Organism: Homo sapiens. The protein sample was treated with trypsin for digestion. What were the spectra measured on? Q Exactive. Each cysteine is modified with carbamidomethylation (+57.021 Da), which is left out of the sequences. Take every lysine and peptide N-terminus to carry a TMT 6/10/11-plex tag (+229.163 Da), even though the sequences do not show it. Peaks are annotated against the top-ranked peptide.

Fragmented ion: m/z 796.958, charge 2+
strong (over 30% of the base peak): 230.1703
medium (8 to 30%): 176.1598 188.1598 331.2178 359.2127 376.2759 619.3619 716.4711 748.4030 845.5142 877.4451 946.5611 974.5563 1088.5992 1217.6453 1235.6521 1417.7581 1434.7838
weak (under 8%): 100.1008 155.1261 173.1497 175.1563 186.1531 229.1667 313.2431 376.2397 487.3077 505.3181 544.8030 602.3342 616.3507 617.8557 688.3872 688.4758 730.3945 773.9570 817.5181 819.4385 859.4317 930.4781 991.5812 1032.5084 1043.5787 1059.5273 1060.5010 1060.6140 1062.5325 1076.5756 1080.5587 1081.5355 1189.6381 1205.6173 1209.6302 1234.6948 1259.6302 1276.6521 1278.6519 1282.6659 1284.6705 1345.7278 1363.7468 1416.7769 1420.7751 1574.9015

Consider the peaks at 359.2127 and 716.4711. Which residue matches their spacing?
Spacing 357.2584 -> lysine (K) with a TMT 6/10/11-plex tag, residue mass 357.2579.

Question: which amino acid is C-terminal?
Lysine (K).

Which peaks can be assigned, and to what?
376.2759 y1 +K, 505.3181 y2 +E, 619.3619 y3 +N, 748.4030 y4 +E, 877.4451 y5 +E, 1234.6948 y6 +K, 617.8557 y6(2+), 359.2127 b1 +E, 716.4711 b2 +K, 845.5142 b3 +E, 974.5563 b4 +E, 1088.5992 b5 +N, 544.8030 b5(2+), 1217.6453 b6 +E, 487.3077 y2-H2O, 602.3342 y3-NH3, 730.3945 y4-H2O, 859.4317 y5-H2O, 331.2178 a1, 688.4758 a2, 817.5181 a3, 946.5611 a4, 616.3507 internal-KEE, 230.1703 intact tag

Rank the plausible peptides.
EKEENEK (99%)